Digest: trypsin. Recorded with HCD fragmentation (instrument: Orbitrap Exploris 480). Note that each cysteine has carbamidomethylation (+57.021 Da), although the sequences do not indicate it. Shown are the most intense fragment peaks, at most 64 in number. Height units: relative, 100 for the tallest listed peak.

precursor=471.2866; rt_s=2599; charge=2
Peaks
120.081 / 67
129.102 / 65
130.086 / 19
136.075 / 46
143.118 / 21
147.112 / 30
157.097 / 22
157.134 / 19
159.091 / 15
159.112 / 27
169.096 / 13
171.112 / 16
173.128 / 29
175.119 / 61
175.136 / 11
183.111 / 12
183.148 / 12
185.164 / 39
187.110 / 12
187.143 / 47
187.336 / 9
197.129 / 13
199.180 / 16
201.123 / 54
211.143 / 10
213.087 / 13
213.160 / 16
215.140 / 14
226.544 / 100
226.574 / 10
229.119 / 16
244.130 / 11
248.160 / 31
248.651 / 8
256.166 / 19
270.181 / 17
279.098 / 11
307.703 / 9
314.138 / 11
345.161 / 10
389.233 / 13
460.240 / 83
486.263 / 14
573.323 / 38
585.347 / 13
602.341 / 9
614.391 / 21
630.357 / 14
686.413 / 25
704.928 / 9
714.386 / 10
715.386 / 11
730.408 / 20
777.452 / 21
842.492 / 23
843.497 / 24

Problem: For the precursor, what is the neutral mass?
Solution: It is 940.559 Da, since (m/z − 1.00728) × 2 gives that value.

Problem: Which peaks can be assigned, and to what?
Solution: {"129.102": "a2", "130.086": "y1-NH3", "147.112": "y1", "157.097": "b2", "248.160": "y2", "256.166": "b3", "270.181": "internal-GVI", "460.240": "y4", "573.323": "y5", "686.413": "y6", "777.452": "b8-H2O", "842.492": "y8", "843.497": "y8 13C"}

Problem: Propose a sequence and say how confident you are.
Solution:
  VGVILPDTK, 99%

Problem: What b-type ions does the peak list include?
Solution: b2 and b3.

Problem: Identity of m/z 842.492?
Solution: m/z 842.492: y8, the last 8 residues (GVILPDTK), charge 1+.

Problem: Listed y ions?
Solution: y1, y2, y4, y5, y6 and y8.

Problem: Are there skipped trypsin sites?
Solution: It has none.